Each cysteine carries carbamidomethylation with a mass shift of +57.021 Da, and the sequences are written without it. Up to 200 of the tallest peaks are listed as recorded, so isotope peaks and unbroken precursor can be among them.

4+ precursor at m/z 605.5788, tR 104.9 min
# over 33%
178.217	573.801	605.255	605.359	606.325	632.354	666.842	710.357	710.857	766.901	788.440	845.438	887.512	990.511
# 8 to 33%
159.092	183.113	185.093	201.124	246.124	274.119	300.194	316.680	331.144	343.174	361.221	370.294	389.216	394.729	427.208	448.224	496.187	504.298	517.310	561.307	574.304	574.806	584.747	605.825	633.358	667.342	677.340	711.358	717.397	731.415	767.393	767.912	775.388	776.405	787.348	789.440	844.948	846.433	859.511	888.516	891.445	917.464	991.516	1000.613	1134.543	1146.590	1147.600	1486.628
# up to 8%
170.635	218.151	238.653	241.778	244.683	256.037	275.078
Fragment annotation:
389.216 → y3 +NQK
517.310 → y4 +K
677.340 → y5 +C
776.405 → y6 +V
891.445 → y7 +D
990.511 → y8 +V
1146.590 → y10 +GV
573.801 → y10 2+
666.842 → y11 2+ +W
710.357 → y12 2+ +S
766.901 → y13 2+ +I
844.948 → y15 2+ +GV
504.298 → b4
632.354 → b5 +Q
316.680 → b5 2+
731.415 → b6 +V
788.440 → b7 +G
394.729 → b7 2+
887.512 → b8 +V
1000.613 → b9 +I
859.511 → a8
183.113 → int. IS-H2O
201.124 → int. IS
246.124 → int. SW-CO
274.119 → int. SW
300.194 → int. VIS
331.144 → int. SWG
159.092 → immonium W
574.304 → y10 2+ iso1
574.806 → y10 2+ iso2
633.358 → b5 iso1
667.342 → y11 2+ iso1
710.857 → y12 2+ iso1
711.358 → y12 2+ iso2
789.440 → b7 iso1
888.516 → b8 iso1
991.516 → y8 iso1
1147.600 → y10 iso1
Top candidate: SRFIQVGVISWGVVDVCKNQK - 99%
Elemental formula: C108H175N31O30S
Calculated mass: 2418.2842 Da
Precursor mass error: +0.8 ppm
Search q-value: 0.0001
Observed mass: 2418.286 Da
Order not shown by the fragments: S1-I4, G12-V13, N19-K21

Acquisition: Organism of origin: Macaca mulatta. Sample conditions: material: depleted plasma; health: cortical injury of primary motor cortex; time: 14 days after injury (before second infusion). Digested with trypsin. Acquisition: HCD on Orbitrap Fusion Lumos.